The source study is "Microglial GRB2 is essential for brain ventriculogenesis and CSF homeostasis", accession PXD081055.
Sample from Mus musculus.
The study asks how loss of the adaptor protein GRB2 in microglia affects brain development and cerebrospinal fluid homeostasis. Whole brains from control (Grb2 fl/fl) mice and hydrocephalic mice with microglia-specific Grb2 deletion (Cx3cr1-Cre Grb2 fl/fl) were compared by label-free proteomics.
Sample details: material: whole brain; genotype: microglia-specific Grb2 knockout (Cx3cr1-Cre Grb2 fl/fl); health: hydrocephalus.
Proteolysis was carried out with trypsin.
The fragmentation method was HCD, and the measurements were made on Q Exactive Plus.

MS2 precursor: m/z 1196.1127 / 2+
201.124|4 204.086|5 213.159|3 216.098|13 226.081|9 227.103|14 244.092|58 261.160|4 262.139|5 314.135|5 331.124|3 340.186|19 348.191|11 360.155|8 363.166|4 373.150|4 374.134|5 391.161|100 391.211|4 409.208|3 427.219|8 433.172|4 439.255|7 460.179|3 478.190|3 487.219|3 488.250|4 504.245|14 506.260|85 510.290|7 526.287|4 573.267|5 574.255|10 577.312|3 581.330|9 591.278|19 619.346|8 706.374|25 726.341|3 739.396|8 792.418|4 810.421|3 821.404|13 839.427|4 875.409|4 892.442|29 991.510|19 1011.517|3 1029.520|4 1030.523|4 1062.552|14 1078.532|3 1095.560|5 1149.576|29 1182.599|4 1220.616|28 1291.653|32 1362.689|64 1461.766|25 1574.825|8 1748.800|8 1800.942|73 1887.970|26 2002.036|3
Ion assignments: 262.139: y2 +DK, 409.208: y3 +F, 506.260: y4 +P, 619.346: y5 +L, 706.374: y6 +S, 821.404: y7 +D, 892.442: y8 +A, 991.510: y9 +V, 1062.552: y10 +A, 1149.576: y11 +S, 1220.616: y12 +A, 1291.653: y13 +A, 1362.689: y14 +A, 1461.766: y15 +V, 1800.942: y18 +PEL, 1887.970: y19 +S, 244.092: b2 +NE, 391.161: b3 +F, 504.245: b4 +L, 591.278: b5 +S, 1029.520: b9, 488.250: y4-H2O, 875.409: y8-NH3, 226.081: b2-H2O, 373.150: b3-H2O, 374.134: b3-NH3, 487.219: b4-NH3, 573.267: b5-H2O, 574.255: b5-NH3, 1011.517: b9-H2O, 216.098: a2, 363.166: a3, 201.124: internal LS, 213.159: internal LV, 227.103: internal PE, 261.160: internal FL, 314.135: internal SPE, 340.186: internal PEL, 348.191: internal FLS, 360.155: internal PFD, 427.219: internal LSPE, 439.255: internal PELV, 510.290: internal PELVA, 581.330: internal PELVAA, 1030.523: b9 13C
Shortlist:
1. NEFLSPELVAAASAVADSLPFDK (high, 99%)
PTMs: none
Chemical formula: C108H167N25O36
Theoretical neutral mass: 2390.2006 Da
Precursor mass error: +4.3 ppm
Explained intensity: 91%
Protein match: Small ribosomal subunit protein mS31 (Mrps31, Q61733)
Residues: 137-159
Neutral mass: 2390.211 Da